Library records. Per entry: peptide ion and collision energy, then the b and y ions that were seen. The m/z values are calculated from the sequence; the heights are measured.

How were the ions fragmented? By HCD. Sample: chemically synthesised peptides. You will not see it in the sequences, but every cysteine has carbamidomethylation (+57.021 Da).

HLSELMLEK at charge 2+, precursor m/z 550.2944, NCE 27
147.113=200 (y1+)
251.150=659 (b2+)
276.155=130 (y2+)
338.182=30 (b3+)
356.178=10 (b6++)
389.239=100 (y3+)
412.720=20 (b7++)
467.225=40 (b4+)
520.280=50 (y4+)
580.309=100 (b5+)
633.364=50 (y5+)
711.349=260 (b6+)
762.407=50 (y6+)
824.433=180 (b7+)
849.439=999 (y7+)
953.476=160 (b8+)
962.523=410 (y8+)

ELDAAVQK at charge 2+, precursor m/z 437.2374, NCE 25
147.113=170 (y1+)
243.134=90 (b2+)
275.171=240 (y2+)
316.174=140 (y6++)
372.716=20 (y7++)
374.240=350 (y3+)
445.277=649 (y4+)
516.314=380 (y5+)
631.341=999 (y6+)
744.425=20 (y7+)

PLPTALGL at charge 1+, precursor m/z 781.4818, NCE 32
189.123=50 (y2+)
211.144=180 (b2+)
302.207=40 (y3+)
308.197=30 (b3+)
373.245=50 (y4+)
409.245=90 (b4+)
474.292=30 (y5+)
480.282=360 (b5+)
571.345=999 (y6+)
593.366=350 (b6+)
650.387=80 (b7+)
684.429=50 (y7+)

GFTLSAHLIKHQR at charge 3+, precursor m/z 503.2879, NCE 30
175.119=120 (y1+)
205.097=180 (b2+)
220.622=20 (y3++)
303.178=60 (y2+)
306.145=130 (b3+)
397.753=50 (y6++)
440.236=180 (y3+)
466.283=220 (y7++)
501.801=120 (y8++)
545.317=759 (y9++)
568.331=210 (y4+)
601.859=529 (y10++)
652.383=999 (y11++)
681.415=220 (y5+)
794.500=170 (y6+)
931.558=60 (y7+)
1089.628=50 (y9+)

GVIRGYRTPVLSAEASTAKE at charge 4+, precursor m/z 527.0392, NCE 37
148.060=140 (y1+)
157.097=40 (b2+)
224.624=20 (y4++)
268.140=40 (y5++)
270.181=20 (b3+)
276.155=549 (y2+)
334.194=10 (b9+++)
347.193=340 (y3+)
401.738=60 (b7++)
426.282=40 (b4+)
433.923=10 (b12+++)
448.240=280 (y4+)
452.262=110 (b8++)
500.788=20 (b9++)
535.272=460 (y5+)
550.322=859 (b10++)
606.309=310 (y6+)
606.864=539 (b11++)
646.367=10 (b6+)
650.380=789 (b12++)
685.899=719 (b13++)
735.352=100 (y7+)
750.420=999 (b14++)
785.939=100 (b15++)
802.468=20 (b7+)
806.389=30 (y8+)
829.455=20 (b16++)
893.421=20 (y9+)

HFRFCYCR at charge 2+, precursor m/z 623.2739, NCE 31
175.119=770 (y1+)
285.135=939 (b2+)
441.236=193 (b3+)
481.210=518 (y6++)
554.744=566 (y7++)
658.244=144 (y4+)
805.312=999 (y5+)
911.398=156 (b6+)

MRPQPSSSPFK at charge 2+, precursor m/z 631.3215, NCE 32
147.113=679 (y1+)
288.149=370 (b2+)
294.181=270 (y2+)
305.660=40 (b5++)
326.669=60 (y6++)
349.176=120 (b6++)
391.234=609 (y3+)
392.692=40 (b7++)
436.208=90 (b8++)
478.266=140 (y4+)
484.735=90 (b9++)
487.751=80 (y9++)
513.260=320 (b4+)
558.269=60 (b10++)
565.298=60 (y5+)
565.801=60 (y10++)
697.345=150 (b6+)
749.383=390 (y7+)
784.377=200 (b7+)
871.409=999 (b8+)
974.494=350 (y9+)
1115.530=410 (b10+)

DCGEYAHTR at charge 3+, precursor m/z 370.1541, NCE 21
175.119=30 (y1+)
207.116=40 (y3++)
242.635=50 (y4++)
276.065=110 (b2+)
276.167=60 (y2+)
324.167=220 (y5++)
388.688=110 (y6++)
413.226=130 (y3+)
417.199=999 (y7++)
484.263=130 (y4+)
497.214=80 (y8++)
647.326=140 (y5+)

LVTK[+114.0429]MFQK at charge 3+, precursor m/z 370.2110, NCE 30
147.113=569 (y1+)
213.160=370 (b2+)
275.171=280 (y2+)
344.197=140 (b5++)
398.213=40 (y5++)
422.240=589 (y3+)
448.737=120 (y6++)
553.280=999 (y4+)
795.418=210 (y5+)
896.466=160 (y6+)